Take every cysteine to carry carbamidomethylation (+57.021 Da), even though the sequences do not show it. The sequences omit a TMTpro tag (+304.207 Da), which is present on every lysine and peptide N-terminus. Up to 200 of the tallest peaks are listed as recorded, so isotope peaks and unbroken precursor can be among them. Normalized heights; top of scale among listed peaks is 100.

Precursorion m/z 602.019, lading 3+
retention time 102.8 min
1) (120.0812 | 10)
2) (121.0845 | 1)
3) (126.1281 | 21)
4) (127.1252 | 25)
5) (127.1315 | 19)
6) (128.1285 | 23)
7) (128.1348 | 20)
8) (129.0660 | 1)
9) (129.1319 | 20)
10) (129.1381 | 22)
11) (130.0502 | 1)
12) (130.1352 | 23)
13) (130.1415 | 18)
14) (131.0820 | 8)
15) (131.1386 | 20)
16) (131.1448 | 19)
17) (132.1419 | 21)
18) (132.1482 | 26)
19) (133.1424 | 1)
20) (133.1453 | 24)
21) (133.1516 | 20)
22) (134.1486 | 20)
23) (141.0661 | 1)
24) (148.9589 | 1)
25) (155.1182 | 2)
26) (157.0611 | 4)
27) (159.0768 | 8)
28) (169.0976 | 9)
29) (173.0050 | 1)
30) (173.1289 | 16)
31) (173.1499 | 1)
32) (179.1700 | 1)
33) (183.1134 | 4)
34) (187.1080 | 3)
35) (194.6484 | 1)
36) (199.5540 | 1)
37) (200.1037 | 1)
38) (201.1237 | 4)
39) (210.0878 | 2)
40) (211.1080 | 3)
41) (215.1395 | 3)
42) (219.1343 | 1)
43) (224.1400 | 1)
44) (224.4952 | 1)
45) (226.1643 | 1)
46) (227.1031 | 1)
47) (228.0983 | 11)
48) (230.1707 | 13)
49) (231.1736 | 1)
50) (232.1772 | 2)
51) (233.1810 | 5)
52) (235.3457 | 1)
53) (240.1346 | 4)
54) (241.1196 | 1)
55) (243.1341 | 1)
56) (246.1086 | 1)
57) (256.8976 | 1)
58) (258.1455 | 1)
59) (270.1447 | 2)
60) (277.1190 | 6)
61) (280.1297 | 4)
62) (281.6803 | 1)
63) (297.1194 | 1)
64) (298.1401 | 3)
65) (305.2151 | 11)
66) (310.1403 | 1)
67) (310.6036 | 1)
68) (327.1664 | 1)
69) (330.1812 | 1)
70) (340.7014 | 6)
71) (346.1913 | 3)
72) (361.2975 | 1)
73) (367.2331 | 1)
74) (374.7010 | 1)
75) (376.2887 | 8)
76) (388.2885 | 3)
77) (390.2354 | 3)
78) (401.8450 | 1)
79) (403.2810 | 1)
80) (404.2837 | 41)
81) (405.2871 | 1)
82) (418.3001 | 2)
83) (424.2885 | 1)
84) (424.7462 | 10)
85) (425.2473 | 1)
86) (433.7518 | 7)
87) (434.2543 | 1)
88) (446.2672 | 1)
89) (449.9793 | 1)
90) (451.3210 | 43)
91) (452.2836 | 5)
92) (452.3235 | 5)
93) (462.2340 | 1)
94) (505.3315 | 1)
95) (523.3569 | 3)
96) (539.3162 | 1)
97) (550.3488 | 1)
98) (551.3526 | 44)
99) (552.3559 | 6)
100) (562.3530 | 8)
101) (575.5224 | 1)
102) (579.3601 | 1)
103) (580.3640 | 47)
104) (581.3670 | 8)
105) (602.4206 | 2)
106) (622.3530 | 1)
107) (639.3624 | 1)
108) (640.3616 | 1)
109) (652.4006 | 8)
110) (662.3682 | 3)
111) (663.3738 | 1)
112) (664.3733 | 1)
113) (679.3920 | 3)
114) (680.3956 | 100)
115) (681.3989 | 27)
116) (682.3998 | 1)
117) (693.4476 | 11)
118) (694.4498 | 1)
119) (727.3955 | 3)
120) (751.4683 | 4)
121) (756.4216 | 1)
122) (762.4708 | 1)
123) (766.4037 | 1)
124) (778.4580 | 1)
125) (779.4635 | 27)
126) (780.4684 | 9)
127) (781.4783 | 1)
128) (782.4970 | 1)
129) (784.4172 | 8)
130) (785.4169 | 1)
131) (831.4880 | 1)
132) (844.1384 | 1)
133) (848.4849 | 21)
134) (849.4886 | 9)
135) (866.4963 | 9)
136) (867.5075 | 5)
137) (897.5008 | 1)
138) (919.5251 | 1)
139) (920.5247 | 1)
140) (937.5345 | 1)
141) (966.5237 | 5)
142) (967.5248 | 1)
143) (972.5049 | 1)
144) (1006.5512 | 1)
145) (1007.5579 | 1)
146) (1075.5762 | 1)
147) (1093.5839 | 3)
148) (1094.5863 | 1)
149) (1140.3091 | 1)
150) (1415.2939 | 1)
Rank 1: VFEVSASSLEK [high, 99%]
Share of listed intensity explained: 86%; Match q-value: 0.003
Ion assignments: [(120.0812, "imm F"), (121.0845, "imm F+i"), (126.1281, "reporter ion"), (127.1252, "reporter ion"), (127.1315, "reporter ion"), (128.1285, "reporter ion"), (128.1348, "reporter ion"), (129.1319, "reporter ion"), (129.1381, "reporter ion"), (130.1352, "reporter ion"), (130.1415, "reporter ion"), (131.0820, "internal SA-28"), (131.1386, "reporter ion"), (131.1448, "reporter ion"), (132.1419, "reporter ion"), (132.1482, "reporter ion"), (133.1424, "reporter ion"), (133.1453, "reporter ion"), (133.1516, "reporter ion"), (134.1486, "reporter ion"), (141.0661, "internal SA-18"), (159.0768, "internal SA"), (169.0976, "internal VS-18"), (173.1289, "internal SL-28"), (183.1134, "internal SL-18"), (187.1080, "internal VS"), (201.1237, "internal SL"), (215.1395, "internal LE-28"), (226.1643, "y1^2"), (228.0983, "internal SAS-18"), (240.1346, "internal VSA-18"), (243.1341, "internal LE"), (246.1086, "internal SAS"), (258.1455, "internal VSA"), (277.1190, "internal FE"), (281.6803, "y2-18^2"), (305.2151, "intact tag"), (376.2887, "a1"), (404.2837, "b1"), (405.2871, "b1+i"), (451.3210, "y1"), (452.3235, "y1+i"), (523.3569, "a2"), (551.3526, "b2"), (552.3559, "b2+i"), (562.3530, "y2-18"), (580.3640, "y2"), (581.3670, "y2+i"), (652.4006, "a3"), (680.3956, "b3"), (681.3989, "b3+i"), (682.3998, "b3+2i"), (693.4476, "y3"), (694.4498, "y3+i"), (751.4683, "a4"), (762.4708, "y4-18"), (779.4635, "b4"), (780.4684, "b4+i"), (781.4783, "b4+2i"), (848.4849, "b5-18"), (849.4886, "b5-18+i"), (866.4963, "b5"), (867.5075, "b5+i"), (919.5251, "b6-18"), (920.5247, "b6-18+i"), (937.5345, "b6"), (1006.5512, "b7-18"), (1007.5579, "b7-18+i"), (1093.5839, "b8-18"), (1094.5863, "b8-18+i")]

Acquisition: Sample species: Rattus norvegicus. Sample conditions: material: whole brain. Proteolysis was carried out with trypsin. Measured on Orbitrap Fusion (HCD).